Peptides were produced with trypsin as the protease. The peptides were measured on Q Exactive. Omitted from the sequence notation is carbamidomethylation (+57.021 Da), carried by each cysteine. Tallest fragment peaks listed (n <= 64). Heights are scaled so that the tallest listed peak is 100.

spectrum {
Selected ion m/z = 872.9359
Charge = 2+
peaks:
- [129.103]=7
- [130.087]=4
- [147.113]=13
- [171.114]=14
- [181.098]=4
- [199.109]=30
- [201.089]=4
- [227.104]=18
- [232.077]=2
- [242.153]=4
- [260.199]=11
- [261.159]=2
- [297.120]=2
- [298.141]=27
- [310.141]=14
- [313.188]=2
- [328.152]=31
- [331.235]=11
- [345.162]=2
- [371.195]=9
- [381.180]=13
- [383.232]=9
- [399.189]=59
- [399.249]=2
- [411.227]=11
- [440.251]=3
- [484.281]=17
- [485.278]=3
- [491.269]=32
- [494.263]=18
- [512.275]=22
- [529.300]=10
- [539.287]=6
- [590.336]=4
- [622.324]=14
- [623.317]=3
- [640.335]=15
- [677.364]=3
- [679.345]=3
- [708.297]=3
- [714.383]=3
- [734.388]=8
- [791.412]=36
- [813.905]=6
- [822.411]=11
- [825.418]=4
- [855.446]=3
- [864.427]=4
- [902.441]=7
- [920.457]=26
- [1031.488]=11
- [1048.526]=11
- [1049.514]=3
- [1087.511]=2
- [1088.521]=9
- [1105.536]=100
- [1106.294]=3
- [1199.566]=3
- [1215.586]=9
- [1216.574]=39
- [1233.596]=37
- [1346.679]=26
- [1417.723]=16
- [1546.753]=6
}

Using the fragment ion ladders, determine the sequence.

Precursor (2+) at m/z 872.9359: neutral mass 1743.857 Da.

Stepping through the y ions from the C-terminus, beginning from water plus a proton (19.018):
y1 147.113: +128.095 = K
y2 260.199: +113.086 = L/I
y3 331.235: +71.036 = A
y4 491.269: +160.034 = C(+57.02)
y5 590.336: +99.067 = V
y6 677.364: +87.028 = S
y7 734.388: +57.024 = G
y8 791.412: +57.024 = G
y9 920.457: +129.045 = E
y10 1048.526: +128.069 = Q
y11 1105.536: +57.010 = G
y12 1233.596: +128.060 = Q
y13 1346.679: +113.083 = L/I
y14 1417.723: +71.044 = A
y15 1546.753: +129.030 = E
Between the last y ion and the whole peptide (MH+): 198.11 = perhaps P + T (order unknown)

b series, N-terminal end first, starting from the mass of a proton (1.007):
b2 199.109: +198.102 = perhaps P + T (order unknown)
b3 328.152: +129.043 = E
b4 399.189: +71.037 = A
b5 512.275: +113.086 = L/I
b6 640.335: +128.060 = Q
b8 825.418: +185.083 = perhaps A + N, or G + Q (order unknown)

Sequence with mass gaps: (198.102 Da)EALQGQEGGSVCALK. Any L could be I.

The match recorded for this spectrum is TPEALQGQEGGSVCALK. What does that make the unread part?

198.102 = TP (calculated 198.100)
Whole peptide: calculated 1743.846 Da, measured 1743.857.

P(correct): 99%
Fragment ions:
m/z 1105.536: y11
m/z 399.189: b4
m/z 1216.574: y12-NH3
m/z 1233.596: y12
m/z 791.412: y8
m/z 491.269: y4
m/z 328.152: b3
m/z 199.109: b2
m/z 298.141: int(PEA)
m/z 920.457: y9
m/z 1346.679: y13
m/z 512.275: b5
m/z 494.263: b5-H2O
m/z 227.104: int(PE)
m/z 484.281: a5
m/z 1417.723: y14
m/z 640.335: b6
m/z 622.324: b6-H2O
m/z 310.141: b3-H2O
m/z 171.114: a2
m/z 147.113: y1
m/z 381.180: b4-H2O
m/z 822.411: y16++
m/z 411.227: int(PEAL)
m/z 1048.526: y10
m/z 260.199: y2
m/z 1031.488: y10-NH3
m/z 331.235: y3
m/z 1215.586: y12-H2O
m/z 1088.521: y11-NH3
m/z 371.195: a4
m/z 734.388: y7
m/z 129.103: y1-H2O
m/z 902.441: y9-H2O
m/z 539.287: int(PEALQ)
m/z 1546.753: y15
m/z 813.905: y16-NH3++
m/z 590.336: y5
m/z 130.087: y1-NH3
m/z 181.098: b2-H2O
m/z 201.089: int(EA)
m/z 825.418: b8
m/z 864.427: parent-NH3++
m/z 242.153: int(LQ)
m/z 677.364: y6
m/z 679.345: b7-H2O
m/z 345.162: int(CAL)
m/z 313.188: int(ALQ)
m/z 232.077: int(CA)